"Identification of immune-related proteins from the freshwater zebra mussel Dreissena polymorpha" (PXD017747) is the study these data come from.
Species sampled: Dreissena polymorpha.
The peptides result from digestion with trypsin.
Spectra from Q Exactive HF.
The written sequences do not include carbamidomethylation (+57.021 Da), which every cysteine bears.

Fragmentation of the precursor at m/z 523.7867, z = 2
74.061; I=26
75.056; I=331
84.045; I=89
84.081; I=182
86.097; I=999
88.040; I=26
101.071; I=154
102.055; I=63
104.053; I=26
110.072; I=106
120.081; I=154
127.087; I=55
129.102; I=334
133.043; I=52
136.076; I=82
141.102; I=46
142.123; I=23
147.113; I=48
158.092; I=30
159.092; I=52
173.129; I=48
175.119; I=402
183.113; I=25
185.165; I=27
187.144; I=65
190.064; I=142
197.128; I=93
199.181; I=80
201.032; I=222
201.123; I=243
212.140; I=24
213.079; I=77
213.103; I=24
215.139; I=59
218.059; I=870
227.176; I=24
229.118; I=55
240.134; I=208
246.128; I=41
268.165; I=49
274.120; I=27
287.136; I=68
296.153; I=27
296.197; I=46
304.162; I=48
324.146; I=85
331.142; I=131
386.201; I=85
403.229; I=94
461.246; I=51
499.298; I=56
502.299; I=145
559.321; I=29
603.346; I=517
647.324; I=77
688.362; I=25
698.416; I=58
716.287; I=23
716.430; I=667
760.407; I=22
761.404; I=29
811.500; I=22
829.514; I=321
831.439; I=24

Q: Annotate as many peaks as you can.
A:
  175.119 y1
  304.162 y2
  403.229 y3
  502.299 y4
  603.346 y5
  716.430 y6
  829.514 y7
  218.059 b2
  331.142 b3
  158.092 y1-NH3
  287.136 y2-NH3
  386.201 y3-NH3
  698.416 y6-H2O
  811.500 y7-H2O
  190.064 a2
  173.129 int(TV-CO)
  183.113 int(TV-H2O)
  187.144 int(LT-CO)
  197.128 int(LT-H2O)
  199.181 int(IL-CO)
  201.123 int(TV)
  215.139 int(LT)
  227.176 int(IL)
  229.118 int(VE)
  246.128 int(CI-CO)
  274.120 int(CI)
  74.061 immonium T
  84.045 immonium E-H2O
  86.097 immonium L/I
  102.055 immonium E
  133.043 immonium C(cam)

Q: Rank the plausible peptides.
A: GCILTVVER, 0.99

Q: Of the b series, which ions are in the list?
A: b2 and b3.

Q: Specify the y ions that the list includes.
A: y1, y2, y3, y4, y5, y6 and y7.

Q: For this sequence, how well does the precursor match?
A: Since the calculated m/z is 523.7868, the error works out to -0.2 ppm.

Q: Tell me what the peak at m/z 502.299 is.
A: For m/z 502.299, the assignment is y4: the last 4 residues (VVER), charge 1+.